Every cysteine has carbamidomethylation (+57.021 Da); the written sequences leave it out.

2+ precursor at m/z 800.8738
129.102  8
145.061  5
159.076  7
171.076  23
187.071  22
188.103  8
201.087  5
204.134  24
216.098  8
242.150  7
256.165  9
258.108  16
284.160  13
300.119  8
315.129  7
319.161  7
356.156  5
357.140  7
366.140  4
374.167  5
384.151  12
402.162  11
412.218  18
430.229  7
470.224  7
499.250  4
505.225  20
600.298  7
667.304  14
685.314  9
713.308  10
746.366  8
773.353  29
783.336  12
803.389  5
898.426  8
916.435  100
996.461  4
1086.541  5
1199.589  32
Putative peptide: GEAGSP(ox)GIP(ox)GP(ox)KGEDGK (confidence 75%)
Measured neutral mass: 1599.733 Da
Annotated peaks:
y9	916.435
y12	1199.589
y2	204.134
internal P(ox)G	171.076
b2	187.071
y5	505.225
internal P(ox)GP(ox)K	412.218
b3	258.108
b8-H2O	667.304
internal P(ox)GI	284.160
b5-H2O	384.151
b5	402.162
b8	685.314
y9-H2O	898.426
internal AGS	216.098
y7	746.366
y1-H2O	129.102
b4	315.129
y12++	600.298
a2	159.076
y3	319.161
internal P(ox)K	242.150
internal GS	145.061
internal EA	201.087
y11	1086.541
y8	803.389
a5	374.167

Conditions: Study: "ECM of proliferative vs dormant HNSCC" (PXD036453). Species in the dataset: Homo sapiens and Mus musculus. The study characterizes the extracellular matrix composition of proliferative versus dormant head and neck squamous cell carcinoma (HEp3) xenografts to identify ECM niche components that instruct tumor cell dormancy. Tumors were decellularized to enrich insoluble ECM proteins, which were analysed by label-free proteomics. The sample was digested using trypsin. The measurements were made on LTQ Orbitrap Velos.